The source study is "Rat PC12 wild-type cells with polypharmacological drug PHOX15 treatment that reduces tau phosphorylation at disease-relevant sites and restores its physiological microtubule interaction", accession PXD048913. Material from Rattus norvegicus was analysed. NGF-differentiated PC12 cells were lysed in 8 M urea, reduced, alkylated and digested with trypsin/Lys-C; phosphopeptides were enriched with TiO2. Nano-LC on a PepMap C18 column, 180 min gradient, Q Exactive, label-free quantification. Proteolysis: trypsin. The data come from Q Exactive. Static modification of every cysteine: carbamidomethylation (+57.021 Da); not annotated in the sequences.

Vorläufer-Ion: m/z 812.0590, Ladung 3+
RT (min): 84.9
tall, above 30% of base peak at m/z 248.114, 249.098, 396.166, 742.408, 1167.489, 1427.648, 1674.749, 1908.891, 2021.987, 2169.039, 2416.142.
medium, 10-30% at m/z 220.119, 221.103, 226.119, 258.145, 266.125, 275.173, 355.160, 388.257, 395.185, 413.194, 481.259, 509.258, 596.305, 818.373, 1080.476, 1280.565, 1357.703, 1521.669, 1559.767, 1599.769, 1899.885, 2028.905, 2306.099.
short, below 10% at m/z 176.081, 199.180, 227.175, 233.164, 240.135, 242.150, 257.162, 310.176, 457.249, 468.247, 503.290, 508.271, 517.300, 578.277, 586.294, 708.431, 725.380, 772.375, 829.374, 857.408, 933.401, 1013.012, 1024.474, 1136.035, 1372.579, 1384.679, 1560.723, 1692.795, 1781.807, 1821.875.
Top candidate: QHFISFDSDRSGTVDPQELQK (confident, 99%)
PTMs: none
Molecular formula: C105H160N30O37
Monoisotopic mass: 2433.1561 Da
Intensity explained: 66%
Bonds covered: 11 of 20
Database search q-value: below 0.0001
From protein: Sorcin (Sri, A0ABK0LNI2)
Position in protein: 147-167
Organism: Rattus norvegicus
Precursor neutral mass: 2433.155 Da
Residues the ladder does not order: F6-D7, S8-D9, R10-D15, P16-Q17, Q20-K21
Annotated peaks: 226.12 is int(PQ); 242.15 is int(LQ); 248.11 is b2-H2O; 249.10 is b2-NH3; 257.16 is y2-H2O; 258.15 is y2-NH3; 266.13 is b2; 275.17 is y2; 355.16 is int(PQE); 388.26 is y3; 395.19 is b3-H2O; 396.17 is b3-NH3; 413.19 is b3; 468.25 is int(PQEL); 508.27 is b4-H2O; 509.26 is b4-NH3; 517.30 is y4; 596.31 is int(PQELQ); 725.38 is y6-NH3; 742.41 is y6; 829.37 is y15-NH3 2+; 857.41 is b7-H2O; 1136.04 is b20-NH3 2+; 1357.70 is y12; 1559.77 is y14; 1560.72 is b14-NH3; 1674.75 is b15-H2O; 1692.80 is b15; 1821.88 is y16; 1899.89 is b17-H2O; 1908.89 is y17; 2021.99 is y18; 2028.91 is b18-H2O; 2169.04 is y19; 2306.10 is y20